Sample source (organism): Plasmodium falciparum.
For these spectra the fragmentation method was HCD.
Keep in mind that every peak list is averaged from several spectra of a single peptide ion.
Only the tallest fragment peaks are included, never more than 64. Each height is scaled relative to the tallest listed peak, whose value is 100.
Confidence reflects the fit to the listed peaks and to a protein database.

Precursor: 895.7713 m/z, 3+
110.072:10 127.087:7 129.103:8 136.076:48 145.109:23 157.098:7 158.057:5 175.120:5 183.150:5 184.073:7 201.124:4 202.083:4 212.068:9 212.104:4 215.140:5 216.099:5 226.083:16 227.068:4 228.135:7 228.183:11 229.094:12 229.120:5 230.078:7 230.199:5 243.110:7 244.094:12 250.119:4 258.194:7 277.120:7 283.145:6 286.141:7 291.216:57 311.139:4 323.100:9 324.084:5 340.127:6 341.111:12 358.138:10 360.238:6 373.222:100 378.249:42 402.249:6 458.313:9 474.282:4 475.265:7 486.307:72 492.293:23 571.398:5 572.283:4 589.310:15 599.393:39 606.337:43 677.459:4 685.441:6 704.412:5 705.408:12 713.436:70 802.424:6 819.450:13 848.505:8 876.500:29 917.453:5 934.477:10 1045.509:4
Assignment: (itraq4)-LDILNYFENNENQDNVNNSK(itraq4)
Est. probability: 0.99
Modifications: an iTRAQ 4-plex tag on the N-terminus and an iTRAQ 4-plex tag on K20; Molecular formula: C109[13C]6H177N31[15N]2O41; Matched intensity: 85%; Stretches of unproven order: F7-Q13
Labelled peaks:
110.072 10 unassigned
127.087 7 unassigned
129.103 8 unassigned
136.076 48 imm(Y)
145.109 23 whole tag
157.098 7 unassigned
158.057 5 unassigned
175.120 5 unassigned
183.150 5 unassigned
184.073 7 NS-H2O internal
201.124 4 DI-CO internal
202.083 4 NS internal
212.068 9 unassigned
212.104 4 unassigned
215.140 5 unassigned
216.099 5 EN-CO internal
226.083 16 EN-H2O internal
227.068 4 unassigned
228.135 7 LN internal
228.183 11 unassigned
229.094 12 NN internal
229.120 5 DI internal
230.078 7 DN internal
230.199 5 a1
243.110 7 NQ internal
244.094 12 EN internal
250.119 4 unassigned
258.194 7 b1
277.120 7 FE internal
283.145 6 YF-CO internal
286.141 7 unassigned
291.216 57 y1
311.139 4 YF internal
323.100 9 unassigned
324.084 5 unassigned
340.127 6 ENN-H2O internal
341.111 12 unassigned
358.138 10 ENN internal
360.238 6 y2-H2O
373.222 100 b2
378.249 42 y2
402.249 6 unassigned
458.313 9 a3
474.282 4 y3-H2O
475.265 7 y3-NH3
486.307 72 b3
492.293 23 y3
571.398 5 a4
572.283 4 unassigned
589.310 15 y4-NH3
599.393 39 b4
606.337 43 y4
677.459 4 unassigned
685.441 6 a5
704.412 5 unassigned
705.408 12 y5
713.436 70 b5
802.424 6 y6-NH3
819.450 13 y6
848.505 8 a6
876.500 29 b6
917.453 5 y7-NH3
934.477 10 y7
1045.509 4 y8-NH3